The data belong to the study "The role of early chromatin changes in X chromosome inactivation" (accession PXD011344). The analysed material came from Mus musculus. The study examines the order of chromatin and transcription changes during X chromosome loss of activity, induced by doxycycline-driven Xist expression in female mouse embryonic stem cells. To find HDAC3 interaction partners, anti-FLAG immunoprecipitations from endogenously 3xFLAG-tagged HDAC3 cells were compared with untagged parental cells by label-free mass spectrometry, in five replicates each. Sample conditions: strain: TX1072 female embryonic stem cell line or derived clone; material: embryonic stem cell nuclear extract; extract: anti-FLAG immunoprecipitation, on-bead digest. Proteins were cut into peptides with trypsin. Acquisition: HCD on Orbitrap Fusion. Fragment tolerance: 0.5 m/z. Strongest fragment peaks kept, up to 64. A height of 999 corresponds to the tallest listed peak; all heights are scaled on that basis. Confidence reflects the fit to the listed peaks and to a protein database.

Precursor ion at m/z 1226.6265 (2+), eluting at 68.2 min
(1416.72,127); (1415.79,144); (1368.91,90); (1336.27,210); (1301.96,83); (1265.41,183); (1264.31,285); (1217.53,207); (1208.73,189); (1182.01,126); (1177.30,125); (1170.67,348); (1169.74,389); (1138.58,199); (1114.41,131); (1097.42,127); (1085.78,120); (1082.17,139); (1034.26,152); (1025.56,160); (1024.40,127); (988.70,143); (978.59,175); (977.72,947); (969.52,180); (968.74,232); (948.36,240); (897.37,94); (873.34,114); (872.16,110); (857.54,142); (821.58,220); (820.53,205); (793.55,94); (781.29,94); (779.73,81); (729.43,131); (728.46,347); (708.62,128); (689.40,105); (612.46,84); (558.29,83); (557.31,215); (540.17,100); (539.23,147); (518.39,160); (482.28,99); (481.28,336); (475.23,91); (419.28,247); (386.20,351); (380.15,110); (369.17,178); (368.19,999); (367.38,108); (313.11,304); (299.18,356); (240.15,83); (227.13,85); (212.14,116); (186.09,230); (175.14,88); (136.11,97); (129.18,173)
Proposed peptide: NALSIPNTPEPTTMQEPLVGSQK [secure]
Calculated mass: 2451.2315 Da; Error: +2.8 ppm; Share of listed intensity explained: 45%; Bonds covered: 12 of 22; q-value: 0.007; Residues whose order the peaks leave open: P6-N7, P9-E10, P11-Q15, P17-L18, G20-K23
Fragment matches:
(1416.72,127) [y13 isotope]; (1415.79,144) [y13]; (1368.91,90) [?]; (1336.27,210) [?]; (1301.96,83) [?]; (1265.41,183) [?]; (1264.31,285) [?]; (1217.53,207) [?]; (1208.73,189) [?]; (1182.01,126) [?]; (1177.30,125) [?]; (1170.67,348) [?]; (1169.74,389) [y22++]; (1138.58,199) [?]; (1114.41,131) [?]; (1097.42,127) [?]; (1085.78,120) [?]; (1082.17,139) [?]; (1034.26,152) [y19++]; (1025.56,160) [?]; (1024.40,127) [?]; (988.70,143) [?]; (978.59,175) [?]; (977.72,947) [y18++]; (969.52,180) [?]; (968.74,232) [?]; (948.36,240) [?]; (897.37,94) [?]; (873.34,114) [?]; (872.16,110) [y16++]; (857.54,142) [y8]; (821.58,220) [y15++]; (820.53,205) [?]; (793.55,94) [?]; (781.29,94) [?]; (779.73,81) [?]; (729.43,131) [y7 isotope]; (728.46,347) [y7]; (708.62,128) [y13++]; (689.40,105) [?]; (612.46,84) [?]; (558.29,83) [?]; (557.31,215) [?]; (540.17,100) [?]; (539.23,147) [?]; (518.39,160) [y5]; (482.28,99) [?]; (481.28,336) [b5-H2O]; (475.23,91) [?]; (419.28,247) [y4]; (386.20,351) [b4]; (380.15,110) [?]; (369.17,178) [?]; (368.19,999) [b4-H2O]; (367.38,108) [?]; (313.11,304) [?]; (299.18,356) [b3]; (240.15,83) [?]; (227.13,85) [?]; (212.14,116) [?]; (186.09,230) [b2]; (175.14,88) [?]; (136.11,97) [?]; (129.18,173) [?]